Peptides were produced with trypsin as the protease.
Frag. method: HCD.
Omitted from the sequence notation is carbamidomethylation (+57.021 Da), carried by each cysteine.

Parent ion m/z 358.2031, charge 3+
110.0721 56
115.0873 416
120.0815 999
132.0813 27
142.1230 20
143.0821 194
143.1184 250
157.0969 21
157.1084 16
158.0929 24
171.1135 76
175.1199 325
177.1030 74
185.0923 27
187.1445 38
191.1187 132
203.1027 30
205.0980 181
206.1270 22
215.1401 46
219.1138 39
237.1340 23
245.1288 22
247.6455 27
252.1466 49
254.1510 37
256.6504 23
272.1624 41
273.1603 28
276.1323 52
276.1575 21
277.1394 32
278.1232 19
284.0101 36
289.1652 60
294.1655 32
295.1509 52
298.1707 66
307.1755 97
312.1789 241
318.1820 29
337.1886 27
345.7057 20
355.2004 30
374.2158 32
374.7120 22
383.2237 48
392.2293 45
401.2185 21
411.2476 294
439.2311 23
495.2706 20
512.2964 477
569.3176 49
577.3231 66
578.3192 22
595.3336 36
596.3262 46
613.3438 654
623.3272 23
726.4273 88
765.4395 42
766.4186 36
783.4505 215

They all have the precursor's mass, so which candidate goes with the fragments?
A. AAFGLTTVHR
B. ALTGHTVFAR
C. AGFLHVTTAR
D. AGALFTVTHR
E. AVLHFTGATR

Result: A, AAFGLTTVHR. Totals of matched b and y ions: 12 for A, 1 for B, 2 for C, 6 for D and 2 for E.

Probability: 0.99
Annotated peaks: imm(F) = 120.0815; y_5 = 613.3438; y_4 = 512.2964; a_2 = 115.0873; y_1 = 175.1199; y_3 = 411.2476; internal GL-CO = 143.1184; y_2 = 312.1789; y_7 = 783.4505; b_2 = 143.0821; internal FG = 205.0980; internal AF-CO = 191.1187; y_5²⁺ = 307.1755; y_6 = 726.4273; internal GL = 171.1135; internal FG-CO = 177.1030; y_5-H2O²⁺ = 298.1707; imm(H) = 110.0721; y_2-NH3 = 295.1509; y_7-H2O²⁺ = 383.2237; internal LT = 215.1401; y_7²⁺ = 392.2293; y_7-H2O = 765.4395; internal GLT = 272.1624; internal AF = 219.1138; internal LT-CO = 187.1445; internal GLT-H2O = 254.1510; y_7-NH3 = 766.4186; y_5-H2O = 595.3336; internal TT = 203.1027; y_6-NH3²⁺ = 355.2004; internal FGL = 318.1820; y_4-H2O²⁺ = 247.6455; internal TT-H2O = 185.0923; y_1-NH3 = 158.0929; internal VH = 237.1340; y_4²⁺ = 256.6504; internal TTVH = 439.2311; y_3²⁺ = 206.1270; y_4-NH3 = 495.2706; y_1-H2O = 157.1084